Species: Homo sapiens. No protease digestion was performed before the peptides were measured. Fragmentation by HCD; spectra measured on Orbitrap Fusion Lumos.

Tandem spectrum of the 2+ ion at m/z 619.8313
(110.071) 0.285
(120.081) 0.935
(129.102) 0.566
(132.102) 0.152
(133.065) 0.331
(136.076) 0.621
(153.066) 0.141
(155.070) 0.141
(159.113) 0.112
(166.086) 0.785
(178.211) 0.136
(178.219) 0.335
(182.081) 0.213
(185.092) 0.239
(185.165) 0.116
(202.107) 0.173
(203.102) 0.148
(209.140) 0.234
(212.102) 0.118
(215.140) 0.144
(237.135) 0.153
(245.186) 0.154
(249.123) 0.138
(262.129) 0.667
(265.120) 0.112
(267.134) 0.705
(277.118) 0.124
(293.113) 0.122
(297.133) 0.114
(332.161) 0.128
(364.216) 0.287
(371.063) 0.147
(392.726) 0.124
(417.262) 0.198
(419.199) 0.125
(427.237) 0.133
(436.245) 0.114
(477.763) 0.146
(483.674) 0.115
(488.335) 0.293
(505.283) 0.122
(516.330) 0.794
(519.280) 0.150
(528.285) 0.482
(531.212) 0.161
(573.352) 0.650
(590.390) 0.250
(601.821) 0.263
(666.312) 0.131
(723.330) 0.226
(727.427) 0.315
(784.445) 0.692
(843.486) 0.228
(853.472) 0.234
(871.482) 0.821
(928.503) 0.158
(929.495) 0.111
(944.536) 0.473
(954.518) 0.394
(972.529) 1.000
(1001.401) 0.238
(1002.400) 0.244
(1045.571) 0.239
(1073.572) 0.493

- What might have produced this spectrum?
  * RLFVGPGGSTTF: 99%

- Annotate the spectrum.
  y1+ at 166.086; y2+ at 267.134; y7+ at 666.312; y8+ at 723.330; b3+ at 417.262; b4+ at 516.330; b5+ at 573.352; b7+ at 727.427; b7++ at 364.216; b8+ at 784.445; b8++ at 392.726; b9+ at 871.482; b9++ at 436.245; b10+ at 972.529; b11+ at 1073.572; y2-H2O+ at 249.123; b9-H2O+ at 853.472; b9-H2O++ at 427.237; b10-H2O+ at 954.518; b10-H2O++ at 477.763; b11-H2O++ at 528.285; a4+ at 488.335; a9+ at 843.486; a10+ at 944.536; internal TT-H2O at 185.092; internal TT at 203.102; internal GPG at 212.102; imm F at 120.081

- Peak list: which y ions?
  y1, y2, y7 and y8.

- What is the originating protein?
  EEIG family member 2 (EEIG2, Q5T8I3), residues 328 to 339.

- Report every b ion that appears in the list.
  b3, b4, b5, b7, b8, b9, b10 and b11.

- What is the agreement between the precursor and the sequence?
  From the calculated m/z, 619.8300, an error of +2.0 ppm follows.